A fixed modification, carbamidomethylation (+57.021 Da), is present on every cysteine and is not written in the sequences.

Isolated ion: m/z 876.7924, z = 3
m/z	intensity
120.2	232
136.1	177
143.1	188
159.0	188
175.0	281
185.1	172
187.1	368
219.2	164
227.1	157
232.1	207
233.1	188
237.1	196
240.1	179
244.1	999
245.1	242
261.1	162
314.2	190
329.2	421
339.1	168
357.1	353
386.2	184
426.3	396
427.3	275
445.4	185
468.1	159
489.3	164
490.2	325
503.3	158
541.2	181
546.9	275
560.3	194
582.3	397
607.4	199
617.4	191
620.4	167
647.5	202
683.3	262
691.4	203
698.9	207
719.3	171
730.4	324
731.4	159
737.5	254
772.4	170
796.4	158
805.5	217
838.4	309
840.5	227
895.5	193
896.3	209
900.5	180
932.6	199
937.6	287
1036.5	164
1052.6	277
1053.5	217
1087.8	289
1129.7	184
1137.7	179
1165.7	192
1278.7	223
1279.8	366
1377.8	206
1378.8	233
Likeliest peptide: DAGLVTGGTDNHIVLLDVTSFGLTGR (99%)
Monoisotopic mass: 2627.3555 Da
Error: -0.0 ppm
Intensity explained: 40%
Backbone bonds with an ion: 14 of 25
Protein: Serine hydroxymethyltransferase (glyA, A0R2V7)
Position in protein: 364-389
Residues whose order the peaks leave open: D1-A2, V5-T6, G7-T9, D10-I13, D17-V18, S20-F21, G22-T24
Explained peaks:
120.2	232	n/a
136.1	177	n/a
143.1	188	n/a
159.0	188	a2
175.0	281	y1
185.1	172	n/a
187.1	368	b2
219.2	164	n/a
227.1	157	n/a
232.1	207	y2
233.1	188	n/a
237.1	196	n/a
240.1	179	n/a
244.1	999	b3
245.1	242	n/a
261.1	162	n/a
314.2	190	n/a
329.2	421	a4
339.1	168	b4-H2O
357.1	353	b4
386.2	184	n/a
426.3	396	n/a
427.3	275	n/a
445.4	185	n/a
468.1	159	n/a
489.3	164	n/a
490.2	325	n/a
503.3	158	y5
541.2	181	n/a
546.9	275	n/a
560.3	194	n/a
582.3	397	n/a
607.4	199	n/a
617.4	191	b13-H2O^2+
620.4	167	n/a
647.5	202	n/a
683.3	262	n/a
691.4	203	y20^3+
698.9	207	n/a
719.3	171	n/a
730.4	324	n/a
731.4	159	n/a
737.5	254	y7
772.4	170	b9
796.4	158	n/a
805.5	217	y15-H2O^2+
838.4	309	y8
840.5	227	n/a
895.5	193	n/a
896.3	209	n/a
900.5	180	n/a
932.6	199	n/a
937.6	287	y9 or b19-H2O^2+
1036.5	164	y20^2+
1052.6	277	y10
1053.5	217	y10 iso1
1087.8	289	n/a
1129.7	184	n/a
1137.7	179	n/a
1165.7	192	y11
1278.7	223	y12
1279.8	366	n/a
1377.8	206	y13
1378.8	233	n/a

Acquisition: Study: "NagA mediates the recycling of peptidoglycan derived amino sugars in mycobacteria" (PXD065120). The sample analysed here came from Mycolicibacterium smegmatis. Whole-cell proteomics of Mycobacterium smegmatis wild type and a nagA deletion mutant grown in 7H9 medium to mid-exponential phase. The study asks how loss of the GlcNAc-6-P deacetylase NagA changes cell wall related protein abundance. Proteins were cut into peptides with trypsin. Source instrument: Orbitrap Fusion. MS2 resolution: low (0.5 m/z tolerance).